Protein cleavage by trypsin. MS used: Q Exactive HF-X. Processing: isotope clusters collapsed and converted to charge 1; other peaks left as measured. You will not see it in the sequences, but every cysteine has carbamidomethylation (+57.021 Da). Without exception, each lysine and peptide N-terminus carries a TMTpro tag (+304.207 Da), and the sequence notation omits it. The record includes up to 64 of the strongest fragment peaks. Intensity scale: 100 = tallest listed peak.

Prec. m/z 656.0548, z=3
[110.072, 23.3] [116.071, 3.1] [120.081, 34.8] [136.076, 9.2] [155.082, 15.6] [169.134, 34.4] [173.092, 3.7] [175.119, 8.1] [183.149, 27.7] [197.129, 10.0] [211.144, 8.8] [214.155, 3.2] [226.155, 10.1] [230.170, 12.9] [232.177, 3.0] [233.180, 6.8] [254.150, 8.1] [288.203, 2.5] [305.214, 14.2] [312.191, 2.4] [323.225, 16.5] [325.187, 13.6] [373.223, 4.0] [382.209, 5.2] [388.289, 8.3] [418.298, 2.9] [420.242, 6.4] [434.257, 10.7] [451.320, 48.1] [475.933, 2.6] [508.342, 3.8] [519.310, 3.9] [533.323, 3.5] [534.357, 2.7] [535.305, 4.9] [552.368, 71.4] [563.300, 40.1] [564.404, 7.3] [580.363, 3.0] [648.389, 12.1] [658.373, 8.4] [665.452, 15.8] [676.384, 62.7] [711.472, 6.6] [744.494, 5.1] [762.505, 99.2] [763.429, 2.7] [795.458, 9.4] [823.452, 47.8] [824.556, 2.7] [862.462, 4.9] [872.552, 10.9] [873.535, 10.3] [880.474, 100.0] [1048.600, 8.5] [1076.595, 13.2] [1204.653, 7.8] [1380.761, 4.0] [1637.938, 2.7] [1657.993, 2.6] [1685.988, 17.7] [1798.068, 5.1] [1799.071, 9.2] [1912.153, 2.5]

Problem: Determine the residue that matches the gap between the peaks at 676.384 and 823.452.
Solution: The two peaks differ by 147.068; this matches phenylalanine (F), residue mass 147.068.

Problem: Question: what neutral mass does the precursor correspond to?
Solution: 1965.143 Da, obtained as 3 × (m/z − 1.00728).

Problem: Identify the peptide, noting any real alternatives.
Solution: {"EEIFGPVQPITK": "99%"}

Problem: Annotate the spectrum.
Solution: 120.08 [imm(F)], 155.08 [internal GP], 169.13 [internal PV-CO], 183.15 [internal PI-CO], 197.13 [internal PV], 211.14 [internal PI], 254.15 [internal GPV], 305.21 [intact tag], 312.19 [internal PIT], 325.19 [internal PVQ], 382.21 [internal GPVQ], 434.26 [b1], 451.32 [y1], 534.36 [y2-H2O], 535.31 [a2], 552.37 [y2], 563.30 [b2], 648.39 [a3], 658.37 [b3-H2O], 665.45 [y3], 676.38 [b3], 744.49 [y4-H2O], 762.51 [y4], 795.46 [a4], 823.45 [b4], 862.46 [b5-H2O], 872.55 [y5-H2O], 873.54 [y5-NH3], 880.47 [b5], 1048.60 [a7], 1076.60 [b7], 1204.65 [b8]

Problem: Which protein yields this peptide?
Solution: Aldehyde dehydrogenase (ALDH1A3, A0A9F2NAM5), residues 411 to 422.

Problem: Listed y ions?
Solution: y1, y2, y3 and y4.